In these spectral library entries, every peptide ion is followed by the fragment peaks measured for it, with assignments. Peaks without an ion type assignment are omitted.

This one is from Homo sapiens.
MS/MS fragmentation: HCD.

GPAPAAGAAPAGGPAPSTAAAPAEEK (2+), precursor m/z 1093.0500
127.087	3	a2
226.120	6	b3
240.134	8	internal-APA
276.155	8	y2
297.155	5	internal-PAAG
368.194	7	internal-PAAGA
394.209	16	b5
427.182	7	internal-PAEE
439.231	23	internal-PAAGAA
465.246	19	b6
522.267	16	b7
573.288	73	y5
575.294	9	b8-H2O
593.302	32	b8
636.347	21	a9
644.325	17	y6
646.332	17	b9-H2O
664.345	68	b9
715.361	16	y7
889.456	7	b12
946.471	6	b13
1071.537	28	y11
1239.619	16	y13
1353.681	7	y15
1521.757	100	y17
1592.795	17	y18
1612.808	14	b21
1720.843	7	y20
Probability correct: 0.99